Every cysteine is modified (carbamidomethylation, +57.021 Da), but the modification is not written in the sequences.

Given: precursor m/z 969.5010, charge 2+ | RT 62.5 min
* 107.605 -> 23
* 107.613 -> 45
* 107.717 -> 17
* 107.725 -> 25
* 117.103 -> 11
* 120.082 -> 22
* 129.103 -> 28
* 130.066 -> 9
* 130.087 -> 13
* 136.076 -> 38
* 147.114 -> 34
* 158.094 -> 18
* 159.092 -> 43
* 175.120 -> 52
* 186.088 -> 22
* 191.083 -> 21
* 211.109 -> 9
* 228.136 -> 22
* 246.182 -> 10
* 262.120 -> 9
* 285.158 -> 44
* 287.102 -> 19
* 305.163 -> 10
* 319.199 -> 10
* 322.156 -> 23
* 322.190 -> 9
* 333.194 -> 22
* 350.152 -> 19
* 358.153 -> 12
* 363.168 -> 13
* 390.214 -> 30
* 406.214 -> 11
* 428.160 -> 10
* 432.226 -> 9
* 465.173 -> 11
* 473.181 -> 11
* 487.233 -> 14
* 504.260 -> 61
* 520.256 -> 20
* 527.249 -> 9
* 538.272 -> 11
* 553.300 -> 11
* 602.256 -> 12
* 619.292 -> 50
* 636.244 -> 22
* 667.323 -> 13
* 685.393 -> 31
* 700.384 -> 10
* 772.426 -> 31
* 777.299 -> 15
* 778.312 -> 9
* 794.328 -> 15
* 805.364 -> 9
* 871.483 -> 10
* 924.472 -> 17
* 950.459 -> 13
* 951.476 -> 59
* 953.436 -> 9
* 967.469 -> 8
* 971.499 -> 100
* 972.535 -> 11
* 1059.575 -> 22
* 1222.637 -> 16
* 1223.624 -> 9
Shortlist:
* VQTGTTQYSTVSPNVEVK, probability 98%
Residues whose order the peaks leave open: V1-Q2, T3-Q7, P13-E16
Matched peaks:
ion	m/z
y1	147.114
y2	246.182
y6	685.393
y7	772.426
y8	871.483
y9	972.535
y10	1059.575
y11	1222.637
b2	228.136
y1-18	129.103
y1-17	130.087
b2-17	211.109
Imm-Y	136.076

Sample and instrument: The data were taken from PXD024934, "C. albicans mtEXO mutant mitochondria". The biological source of the sample is Candida albicans. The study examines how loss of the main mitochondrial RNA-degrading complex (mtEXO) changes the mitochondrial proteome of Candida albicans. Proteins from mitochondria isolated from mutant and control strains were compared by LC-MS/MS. Experimental condition: material: isolated mitochondria; extract: FASP trypsin digest. The proteins underwent trypsin digestion. Instrument = LTQ Orbitrap Elite; fragmentation = HCD.